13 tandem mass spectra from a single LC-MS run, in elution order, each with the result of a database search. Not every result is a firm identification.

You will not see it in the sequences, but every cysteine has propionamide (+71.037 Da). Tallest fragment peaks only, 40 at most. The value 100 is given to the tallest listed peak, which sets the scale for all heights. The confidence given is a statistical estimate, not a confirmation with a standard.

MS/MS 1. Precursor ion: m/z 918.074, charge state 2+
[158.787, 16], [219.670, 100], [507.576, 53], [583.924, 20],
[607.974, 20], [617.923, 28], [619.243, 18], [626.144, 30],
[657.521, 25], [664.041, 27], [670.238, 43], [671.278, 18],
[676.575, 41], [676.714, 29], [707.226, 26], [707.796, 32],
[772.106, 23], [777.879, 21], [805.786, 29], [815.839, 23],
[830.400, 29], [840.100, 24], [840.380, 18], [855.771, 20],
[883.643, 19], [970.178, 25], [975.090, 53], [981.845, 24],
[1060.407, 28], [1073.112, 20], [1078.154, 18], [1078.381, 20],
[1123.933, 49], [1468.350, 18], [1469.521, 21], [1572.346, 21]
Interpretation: unknown

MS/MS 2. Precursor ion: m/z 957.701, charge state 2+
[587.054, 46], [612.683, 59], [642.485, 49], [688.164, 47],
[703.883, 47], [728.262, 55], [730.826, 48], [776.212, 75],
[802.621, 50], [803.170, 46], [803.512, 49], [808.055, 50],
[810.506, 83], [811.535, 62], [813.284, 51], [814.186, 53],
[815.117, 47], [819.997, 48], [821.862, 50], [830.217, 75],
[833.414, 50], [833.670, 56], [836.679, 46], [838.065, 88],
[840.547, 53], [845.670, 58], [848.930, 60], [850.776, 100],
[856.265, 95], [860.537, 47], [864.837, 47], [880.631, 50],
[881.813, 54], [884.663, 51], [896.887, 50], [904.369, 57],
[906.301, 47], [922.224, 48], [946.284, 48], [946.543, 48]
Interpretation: unidentified

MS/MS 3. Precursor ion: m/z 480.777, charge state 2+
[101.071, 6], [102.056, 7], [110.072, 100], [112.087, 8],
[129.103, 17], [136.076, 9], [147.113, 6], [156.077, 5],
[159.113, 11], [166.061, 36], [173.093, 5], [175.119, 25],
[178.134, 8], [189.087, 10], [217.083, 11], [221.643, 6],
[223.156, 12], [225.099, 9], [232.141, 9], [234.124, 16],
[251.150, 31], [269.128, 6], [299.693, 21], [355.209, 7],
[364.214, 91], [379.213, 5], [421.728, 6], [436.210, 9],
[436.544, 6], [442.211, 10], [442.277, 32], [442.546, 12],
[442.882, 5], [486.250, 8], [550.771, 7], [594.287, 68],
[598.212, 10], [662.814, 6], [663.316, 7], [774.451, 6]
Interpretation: not identified

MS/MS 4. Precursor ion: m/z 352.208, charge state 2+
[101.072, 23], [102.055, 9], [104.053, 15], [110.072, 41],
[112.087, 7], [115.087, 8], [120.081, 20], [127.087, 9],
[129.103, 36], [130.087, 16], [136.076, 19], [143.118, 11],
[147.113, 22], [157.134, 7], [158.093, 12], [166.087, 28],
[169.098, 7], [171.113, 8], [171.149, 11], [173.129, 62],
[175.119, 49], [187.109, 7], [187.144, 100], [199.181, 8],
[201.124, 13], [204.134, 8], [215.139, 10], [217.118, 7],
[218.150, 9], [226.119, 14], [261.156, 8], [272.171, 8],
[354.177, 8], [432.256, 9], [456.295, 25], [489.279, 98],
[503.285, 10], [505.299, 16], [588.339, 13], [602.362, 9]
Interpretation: TLSGGIR, low; or TLGASVR, very low
Fragment assignments (best match):
[101.072, 23] ?, [102.055, 9] ?, [104.053, 15] ?, [110.072, 41] ?,
[112.087, 7] immonium R-NH3, [115.087, 8] ?, [120.081, 20] ?, [127.087, 9] ?,
[129.103, 36] ?, [130.087, 16] ?, [136.076, 19] ?, [143.118, 11] ?,
[147.113, 22] ?, [157.134, 7] ?, [158.093, 12] y1-NH3+, [166.087, 28] ?,
[169.098, 7] ?, [171.113, 8] ?, [171.149, 11] ?, [173.129, 62] ?,
[175.119, 49] y1+, [187.109, 7] ?, [187.144, 100] a2+, [199.181, 8] ?,
[201.124, 13] ?, [204.134, 8] ?, [215.139, 10] b2+, [217.118, 7] ?,
[218.150, 9] ?, [226.119, 14] ?, [261.156, 8] ?, [272.171, 8] ?,
[354.177, 8] ?, [432.256, 9] ?, [456.295, 25] ?, [489.279, 98] y5+,
[503.285, 10] ?, [505.299, 16] ?, [588.339, 13] ?, [602.362, 9] y6+

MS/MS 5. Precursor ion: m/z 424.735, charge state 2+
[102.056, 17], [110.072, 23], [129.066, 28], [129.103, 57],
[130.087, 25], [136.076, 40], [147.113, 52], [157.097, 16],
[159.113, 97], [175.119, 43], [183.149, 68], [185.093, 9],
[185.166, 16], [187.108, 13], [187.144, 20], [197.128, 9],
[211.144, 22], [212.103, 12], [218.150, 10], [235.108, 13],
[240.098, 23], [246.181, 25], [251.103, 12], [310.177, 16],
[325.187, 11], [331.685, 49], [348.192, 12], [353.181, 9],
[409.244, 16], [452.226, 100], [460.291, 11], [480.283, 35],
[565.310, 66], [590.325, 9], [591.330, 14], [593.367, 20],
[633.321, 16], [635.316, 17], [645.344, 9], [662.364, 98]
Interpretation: SVPIYNR, moderate
Fragment assignments:
[102.056, 17] ?, [110.072, 23] ?, [129.066, 28] ?, [129.103, 57] ?,
[130.087, 25] ?, [136.076, 40] immonium Y, [147.113, 52] ?, [157.097, 16] ?,
[159.113, 97] a2+, [175.119, 43] y1+, [183.149, 68] PI-CO internal, [185.093, 9] ?,
[185.166, 16] ?, [187.108, 13] b2+, [187.144, 20] ?, [197.128, 9] VP internal,
[211.144, 22] PI internal, [212.103, 12] ?, [218.150, 10] ?, [235.108, 13] ?,
[240.098, 23] ?, [246.181, 25] ?, [251.103, 12] ?, [310.177, 16] ?,
[325.187, 11] ?, [331.685, 49] y5++, [348.192, 12] ?, [353.181, 9] ?,
[409.244, 16] ?, [452.226, 100] y3+, [460.291, 11] ?, [480.283, 35] ?,
[565.310, 66] y4+, [590.325, 9] ?, [591.330, 14] ?, [593.367, 20] ?,
[633.321, 16] ?, [635.316, 17] ?, [645.344, 9] ?, [662.364, 98] y5+

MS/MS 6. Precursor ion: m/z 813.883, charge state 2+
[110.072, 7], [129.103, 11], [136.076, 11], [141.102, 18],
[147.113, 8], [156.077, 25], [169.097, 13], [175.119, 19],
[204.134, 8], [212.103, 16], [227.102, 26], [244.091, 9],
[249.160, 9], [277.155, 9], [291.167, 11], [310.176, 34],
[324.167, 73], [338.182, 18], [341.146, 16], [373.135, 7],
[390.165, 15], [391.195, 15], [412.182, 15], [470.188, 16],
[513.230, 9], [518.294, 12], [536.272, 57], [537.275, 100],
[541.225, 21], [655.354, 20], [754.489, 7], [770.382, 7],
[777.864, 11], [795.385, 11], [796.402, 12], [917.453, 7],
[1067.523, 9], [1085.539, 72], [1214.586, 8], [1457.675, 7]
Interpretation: APNEEPAFDHGGISGK with an M+1 precursor, high
Fragment assignments:
[110.072, 7] immonium H, [129.103, 11] y1-H2O+, [136.076, 11] ?, [141.102, 18] a2+,
[147.113, 8] y1+, [156.077, 25] ?, [169.097, 13] b2+, [175.119, 19] ?,
[204.134, 8] y2+, [212.103, 16] ?, [227.102, 26] ?, [244.091, 9] ?,
[249.160, 9] ?, [277.155, 9] ?, [291.167, 11] y3+, [310.176, 34] ?,
[324.167, 73] ?, [338.182, 18] ?, [341.146, 16] PNE internal, [373.135, 7] NEE internal,
[390.165, 15] ?, [391.195, 15] ?, [412.182, 15] b4+, [470.188, 16] PNEE internal,
[513.230, 9] a5+, [518.294, 12] y6+, [536.272, 57] ?, [537.275, 100] ?,
[541.225, 21] b5+, [655.354, 20] y7+, [754.489, 7] ?, [770.382, 7] y8+,
[777.864, 11] y15++, [795.385, 11] ?, [796.402, 12] ?, [917.453, 7] y9+,
[1067.523, 9] y11-H2O+, [1085.539, 72] y11+, [1214.586, 8] y12+, [1457.675, 7] y14+

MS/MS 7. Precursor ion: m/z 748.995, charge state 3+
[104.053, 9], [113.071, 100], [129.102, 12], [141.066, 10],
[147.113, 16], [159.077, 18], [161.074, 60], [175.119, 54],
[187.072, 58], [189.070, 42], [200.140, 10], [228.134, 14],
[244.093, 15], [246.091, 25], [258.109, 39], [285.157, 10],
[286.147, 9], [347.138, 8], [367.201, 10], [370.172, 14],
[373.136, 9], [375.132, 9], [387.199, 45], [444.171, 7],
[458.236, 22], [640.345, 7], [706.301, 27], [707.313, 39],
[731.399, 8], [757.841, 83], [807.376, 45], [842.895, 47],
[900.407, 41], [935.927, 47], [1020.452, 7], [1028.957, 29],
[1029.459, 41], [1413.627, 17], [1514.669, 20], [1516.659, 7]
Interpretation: unidentified

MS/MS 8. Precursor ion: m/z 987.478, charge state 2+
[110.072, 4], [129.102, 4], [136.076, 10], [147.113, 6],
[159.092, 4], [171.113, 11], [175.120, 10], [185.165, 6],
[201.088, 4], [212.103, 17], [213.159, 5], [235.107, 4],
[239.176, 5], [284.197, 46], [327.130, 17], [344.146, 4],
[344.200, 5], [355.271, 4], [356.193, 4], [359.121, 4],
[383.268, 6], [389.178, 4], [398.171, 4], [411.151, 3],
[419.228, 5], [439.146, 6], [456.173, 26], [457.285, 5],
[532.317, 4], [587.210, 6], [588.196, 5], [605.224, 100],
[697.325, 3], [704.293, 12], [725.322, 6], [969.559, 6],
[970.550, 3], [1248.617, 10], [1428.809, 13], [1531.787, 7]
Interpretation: unassigned

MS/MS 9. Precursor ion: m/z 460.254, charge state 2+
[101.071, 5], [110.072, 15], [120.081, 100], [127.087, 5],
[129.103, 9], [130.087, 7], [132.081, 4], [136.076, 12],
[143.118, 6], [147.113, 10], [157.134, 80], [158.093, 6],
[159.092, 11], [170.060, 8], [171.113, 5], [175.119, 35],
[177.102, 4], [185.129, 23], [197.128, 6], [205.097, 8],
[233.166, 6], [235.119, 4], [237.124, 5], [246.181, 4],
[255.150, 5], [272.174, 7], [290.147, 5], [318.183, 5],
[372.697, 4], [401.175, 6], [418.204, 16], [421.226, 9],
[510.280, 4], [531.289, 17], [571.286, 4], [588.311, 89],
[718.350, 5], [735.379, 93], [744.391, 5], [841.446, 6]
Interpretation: ALFGATPSR, moderate
Fragment assignments:
[101.071, 5] ?, [110.072, 15] ?, [120.081, 100] immonium F, [127.087, 5] ?,
[129.103, 9] ?, [130.087, 7] ?, [132.081, 4] ?, [136.076, 12] ?,
[143.118, 6] ?, [147.113, 10] ?, [157.134, 80] a2+, [158.093, 6] y1-NH3+,
[159.092, 11] ?, [170.060, 8] ?, [171.113, 5] ?, [175.119, 35] y1+,
[177.102, 4] FG-CO internal, [185.129, 23] b2+, [197.128, 6] ?, [205.097, 8] FG internal,
[233.166, 6] ?, [235.119, 4] ?, [237.124, 5] ?, [246.181, 4] ?,
[255.150, 5] ?, [272.174, 7] ?, [290.147, 5] ?, [318.183, 5] LFG internal,
[372.697, 4] ?, [401.175, 6] ?, [418.204, 16] ?, [421.226, 9] ?,
[510.280, 4] ?, [531.289, 17] y5+, [571.286, 4] y6-NH3+, [588.311, 89] y6+,
[718.350, 5] y7-NH3+, [735.379, 93] y7+, [744.391, 5] ?, [841.446, 6] ?

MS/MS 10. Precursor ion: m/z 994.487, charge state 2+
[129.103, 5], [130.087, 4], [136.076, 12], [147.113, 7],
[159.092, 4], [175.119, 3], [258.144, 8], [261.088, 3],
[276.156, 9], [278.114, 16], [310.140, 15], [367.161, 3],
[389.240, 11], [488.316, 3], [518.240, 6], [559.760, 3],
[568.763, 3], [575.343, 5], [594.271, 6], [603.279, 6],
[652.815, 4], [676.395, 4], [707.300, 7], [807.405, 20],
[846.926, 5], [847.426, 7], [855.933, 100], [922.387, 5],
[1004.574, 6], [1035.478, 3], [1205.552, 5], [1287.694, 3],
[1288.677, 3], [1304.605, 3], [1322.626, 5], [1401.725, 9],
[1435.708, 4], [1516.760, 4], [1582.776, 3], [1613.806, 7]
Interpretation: unknown

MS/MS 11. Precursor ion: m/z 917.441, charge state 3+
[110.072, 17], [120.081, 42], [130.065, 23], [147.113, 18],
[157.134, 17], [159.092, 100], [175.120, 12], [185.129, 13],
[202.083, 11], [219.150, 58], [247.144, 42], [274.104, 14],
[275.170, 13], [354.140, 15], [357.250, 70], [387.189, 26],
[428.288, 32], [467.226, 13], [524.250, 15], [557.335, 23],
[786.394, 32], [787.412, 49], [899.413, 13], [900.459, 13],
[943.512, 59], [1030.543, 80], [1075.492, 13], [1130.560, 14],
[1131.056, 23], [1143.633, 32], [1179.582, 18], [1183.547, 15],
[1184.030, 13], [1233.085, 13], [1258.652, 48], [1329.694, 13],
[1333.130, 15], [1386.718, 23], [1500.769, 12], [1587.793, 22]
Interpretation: unassigned

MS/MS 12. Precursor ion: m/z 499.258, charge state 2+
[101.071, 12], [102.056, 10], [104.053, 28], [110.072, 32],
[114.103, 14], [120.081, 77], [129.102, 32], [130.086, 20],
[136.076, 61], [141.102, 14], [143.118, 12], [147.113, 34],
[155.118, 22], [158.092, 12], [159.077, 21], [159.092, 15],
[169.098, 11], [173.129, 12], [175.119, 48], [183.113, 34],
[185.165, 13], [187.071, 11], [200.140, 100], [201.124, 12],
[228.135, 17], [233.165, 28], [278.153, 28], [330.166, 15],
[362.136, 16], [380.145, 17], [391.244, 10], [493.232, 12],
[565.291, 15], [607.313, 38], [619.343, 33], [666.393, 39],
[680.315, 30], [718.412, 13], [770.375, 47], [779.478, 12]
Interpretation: NLYSELMK, high
Fragment assignments:
[101.071, 12] ?, [102.056, 10] immonium E, [104.053, 28] immonium M, [110.072, 32] ?,
[114.103, 14] ?, [120.081, 77] ?, [129.102, 32] y1-H2O+, [130.086, 20] y1-NH3+,
[136.076, 61] immonium Y, [141.102, 14] ?, [143.118, 12] ?, [147.113, 34] y1+,
[155.118, 22] ?, [158.092, 12] ?, [159.077, 21] ?, [159.092, 15] ?,
[169.098, 11] ?, [173.129, 12] ?, [175.119, 48] ?, [183.113, 34] ?,
[185.165, 13] ?, [187.071, 11] ?, [200.140, 100] a2+, [201.124, 12] ?,
[228.135, 17] b2+, [233.165, 28] ?, [278.153, 28] y2+, [330.166, 15] SEL internal,
[362.136, 16] YSE-H2O internal, [380.145, 17] YSE internal, [391.244, 10] ?, [493.232, 12] LYSE internal,
[565.291, 15] ?, [607.313, 38] y5+, [619.343, 33] ?, [666.393, 39] ?,
[680.315, 30] ?, [718.412, 13] ?, [770.375, 47] y6+, [779.478, 12] ?

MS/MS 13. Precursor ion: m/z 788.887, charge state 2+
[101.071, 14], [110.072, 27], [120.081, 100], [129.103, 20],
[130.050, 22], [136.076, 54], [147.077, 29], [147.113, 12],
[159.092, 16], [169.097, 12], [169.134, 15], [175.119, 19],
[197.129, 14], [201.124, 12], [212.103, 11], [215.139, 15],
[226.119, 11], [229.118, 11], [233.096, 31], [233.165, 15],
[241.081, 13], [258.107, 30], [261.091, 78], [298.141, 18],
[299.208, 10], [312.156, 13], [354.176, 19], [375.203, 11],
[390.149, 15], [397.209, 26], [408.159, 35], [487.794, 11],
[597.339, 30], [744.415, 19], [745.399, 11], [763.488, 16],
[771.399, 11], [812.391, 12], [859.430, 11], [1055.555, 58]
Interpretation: not identified

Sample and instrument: Proteins were cut into peptides with trypsin. Instrument used: Q Exactive.